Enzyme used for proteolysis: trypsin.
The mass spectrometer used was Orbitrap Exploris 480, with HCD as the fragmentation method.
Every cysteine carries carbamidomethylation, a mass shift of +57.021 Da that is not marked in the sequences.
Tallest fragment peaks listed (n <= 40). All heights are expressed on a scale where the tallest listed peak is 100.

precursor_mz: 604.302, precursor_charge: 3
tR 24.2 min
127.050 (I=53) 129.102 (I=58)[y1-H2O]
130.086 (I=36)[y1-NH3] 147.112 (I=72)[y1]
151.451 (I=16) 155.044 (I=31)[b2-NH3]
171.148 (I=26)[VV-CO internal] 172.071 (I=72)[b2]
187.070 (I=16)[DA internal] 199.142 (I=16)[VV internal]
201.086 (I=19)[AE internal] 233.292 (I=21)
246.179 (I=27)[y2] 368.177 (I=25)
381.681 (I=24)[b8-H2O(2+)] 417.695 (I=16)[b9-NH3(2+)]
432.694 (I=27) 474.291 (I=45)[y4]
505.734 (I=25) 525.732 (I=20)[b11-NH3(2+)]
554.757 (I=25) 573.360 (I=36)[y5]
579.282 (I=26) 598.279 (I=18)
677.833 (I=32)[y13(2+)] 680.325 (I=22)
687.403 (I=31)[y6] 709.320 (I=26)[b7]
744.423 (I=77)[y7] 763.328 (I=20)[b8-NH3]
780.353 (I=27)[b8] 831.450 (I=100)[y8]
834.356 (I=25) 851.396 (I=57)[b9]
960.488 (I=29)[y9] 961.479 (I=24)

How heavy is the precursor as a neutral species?
The value is 1809.884 Da, the product of (m/z − 1.00728) and 3.

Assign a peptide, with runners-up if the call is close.
  GNTALHDAAESGNVEVVK (prob. 0.99)

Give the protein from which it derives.
Sex-determining protein fem-1 (fem-1, P17221), residues 189 to 206.

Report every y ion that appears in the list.
y1, y2, y4, y5, y6, y7, y8, y9 and y13.

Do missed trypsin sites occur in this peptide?
None were missed.